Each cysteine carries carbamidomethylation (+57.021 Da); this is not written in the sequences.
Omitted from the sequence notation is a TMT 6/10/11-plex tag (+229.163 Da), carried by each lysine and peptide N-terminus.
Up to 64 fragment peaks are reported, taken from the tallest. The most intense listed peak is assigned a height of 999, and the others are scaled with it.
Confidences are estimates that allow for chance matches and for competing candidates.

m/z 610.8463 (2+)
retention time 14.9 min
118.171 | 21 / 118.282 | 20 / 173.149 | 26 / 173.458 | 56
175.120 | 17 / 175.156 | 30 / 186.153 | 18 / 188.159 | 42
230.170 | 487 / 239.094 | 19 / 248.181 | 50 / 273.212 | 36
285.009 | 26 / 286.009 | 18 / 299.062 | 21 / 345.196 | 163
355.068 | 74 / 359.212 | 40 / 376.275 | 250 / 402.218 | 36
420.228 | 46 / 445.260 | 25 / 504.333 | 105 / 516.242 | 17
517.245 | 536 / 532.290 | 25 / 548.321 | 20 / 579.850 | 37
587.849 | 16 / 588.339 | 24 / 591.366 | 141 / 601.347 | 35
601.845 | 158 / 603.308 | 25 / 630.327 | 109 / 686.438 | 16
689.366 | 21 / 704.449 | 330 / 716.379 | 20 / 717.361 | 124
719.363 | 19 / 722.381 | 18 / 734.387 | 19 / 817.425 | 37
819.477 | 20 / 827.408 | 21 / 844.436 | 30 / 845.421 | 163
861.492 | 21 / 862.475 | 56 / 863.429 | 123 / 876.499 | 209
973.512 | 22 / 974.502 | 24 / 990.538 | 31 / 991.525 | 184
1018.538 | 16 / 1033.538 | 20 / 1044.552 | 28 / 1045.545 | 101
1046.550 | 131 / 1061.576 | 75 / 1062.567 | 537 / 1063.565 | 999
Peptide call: DGDLSQK
Confidence: near certain
Runners-up: nothing close
Modified residues: only the fixed ones | Elemental formula: C46[13C]8H91N11[15N]2O18 | Precursor error: -2.8 ppm | Bond coverage: 6 of 6 | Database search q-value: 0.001 | Protein match: Peptidyl-prolyl cis-trans isomerase FKBP12 (FKBP12, Q8LGG0) | Location: 32-38 | Organism: Arabidopsis thaliana
Annotation: whole tag 230.170, b1 345.196, y1 376.275, b2 402.218, y2 504.333, b3 517.245, y3 591.366, prec-H2O++ 601.845, b4 630.327, y4-H2O 686.438, a5 689.366, y4 704.449, b5 717.361, a6 817.425, y5 819.477, b6-H2O 827.408, b6 845.421, y6 876.499

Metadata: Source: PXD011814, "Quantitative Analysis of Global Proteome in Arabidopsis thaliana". Sampled organism(s): Arabidopsis thaliana. Sample conditions: material: seedling. Cleavage enzyme: trypsin. Data were collected with HCD fragmentation on Q Exactive.